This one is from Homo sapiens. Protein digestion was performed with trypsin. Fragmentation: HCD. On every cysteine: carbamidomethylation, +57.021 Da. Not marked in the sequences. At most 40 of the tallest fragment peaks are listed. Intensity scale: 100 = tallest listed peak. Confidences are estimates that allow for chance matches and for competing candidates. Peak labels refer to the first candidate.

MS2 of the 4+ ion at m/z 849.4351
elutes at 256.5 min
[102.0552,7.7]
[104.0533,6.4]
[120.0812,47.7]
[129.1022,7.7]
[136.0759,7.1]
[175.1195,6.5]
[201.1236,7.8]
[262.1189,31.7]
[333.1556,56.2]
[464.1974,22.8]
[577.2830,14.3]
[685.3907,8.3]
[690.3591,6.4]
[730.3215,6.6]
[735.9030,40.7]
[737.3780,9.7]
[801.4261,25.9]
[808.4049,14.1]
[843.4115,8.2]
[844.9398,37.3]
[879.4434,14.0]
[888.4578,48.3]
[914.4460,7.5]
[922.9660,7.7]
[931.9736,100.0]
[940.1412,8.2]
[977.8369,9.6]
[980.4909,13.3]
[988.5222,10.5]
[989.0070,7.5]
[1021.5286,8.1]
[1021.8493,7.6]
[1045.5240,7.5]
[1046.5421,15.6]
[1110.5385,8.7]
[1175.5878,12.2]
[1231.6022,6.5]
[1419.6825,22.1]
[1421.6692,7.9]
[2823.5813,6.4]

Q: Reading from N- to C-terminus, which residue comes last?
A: Arginine (R).

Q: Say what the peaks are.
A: 175.1195 y(1); 685.3907 y(13) 2+; 735.9030 y(14) 2+; 801.4261 y(15) 2+; 844.9398 y(16) 2+; 888.4578 y(17) 2+; 931.9736 y(18) 2+; 988.5222 y(19) 2+; 1110.5385 y(21) 2+; 1231.6022 y(23) 2+; 940.1412 y(26) 3+; 977.8369 y(27) 3+; 1021.5286 y(28) 3+; 262.1189 b(2); 333.1556 b(3); 464.1974 b(4); 577.2830 b(5); 690.3591 b(6); 1419.6825 b(12); 879.4434 y(17)-H2O 2+; 922.9660 y(18)-H2O 2+; 201.1236 IS internal; 102.0552 imm E; 104.0533 imm M; 120.0812 imm F

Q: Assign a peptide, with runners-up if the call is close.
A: (carb)-AFAMIIDKLEEDISSSMTNSTAASRPPVTLR (confidence 99%)